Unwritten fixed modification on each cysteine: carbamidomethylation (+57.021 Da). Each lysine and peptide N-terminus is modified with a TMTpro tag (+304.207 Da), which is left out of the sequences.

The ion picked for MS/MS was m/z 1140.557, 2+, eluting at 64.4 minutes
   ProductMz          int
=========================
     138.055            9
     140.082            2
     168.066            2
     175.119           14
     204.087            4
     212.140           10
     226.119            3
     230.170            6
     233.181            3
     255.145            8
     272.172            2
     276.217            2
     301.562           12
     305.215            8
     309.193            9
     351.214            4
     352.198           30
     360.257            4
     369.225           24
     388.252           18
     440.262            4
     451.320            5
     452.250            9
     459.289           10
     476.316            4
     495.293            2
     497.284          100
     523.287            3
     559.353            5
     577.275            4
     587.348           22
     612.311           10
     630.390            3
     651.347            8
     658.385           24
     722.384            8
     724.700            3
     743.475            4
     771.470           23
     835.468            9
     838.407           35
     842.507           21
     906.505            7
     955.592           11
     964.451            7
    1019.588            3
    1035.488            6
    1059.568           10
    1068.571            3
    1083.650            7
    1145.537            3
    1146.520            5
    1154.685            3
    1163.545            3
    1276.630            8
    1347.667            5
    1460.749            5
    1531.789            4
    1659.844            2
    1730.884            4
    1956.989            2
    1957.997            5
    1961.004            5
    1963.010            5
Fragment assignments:
ion	m/z
y1	175.119
y2	272.172
y3	369.225
y4	440.262
y5	497.284
y6	612.311
y8	838.407
b1	452.250
b2	523.287
b3	651.347
b4	722.384
b5	835.468
b6	906.505
b7	1019.588
y2-17	255.145
y3-18	351.214
y3-17	352.198
y10-98	964.451
y11-98	1035.488
y12-98	1163.545
y13-98	1276.630
y14-98	1347.667
y15-98	1460.749
y16-98	1531.789
y17-98	1659.844
y18-98	1730.884
b2-64	459.289
b3-64	587.348
b4-64	658.385
b5-64	771.470
b6-64	842.507
b7-64	955.592
b8-64	1083.650
b9-64	1154.685
a2	495.293
int GAP	226.119
intact tag	305.215
Possible identities:
* M(ox)AQALALQAGS(ph)PEDGAPPR | very strong, 99%
Elemental formula: C87[13C]7H156N25[15N]2O34PS; Theoretical neutral mass: 2279.0942 Da; Share of listed intensity explained: 76%; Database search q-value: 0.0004; From protein: Liprin-alpha-3 (Ppfia3, P60469); Location: 727-745; Protein's organism: Mus musculus

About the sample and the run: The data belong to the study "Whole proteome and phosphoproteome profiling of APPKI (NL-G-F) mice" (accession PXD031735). Biological source: Mus musculus. The protease used was trypsin. MS/MS on Q Exactive HF, fragmentation by HCD.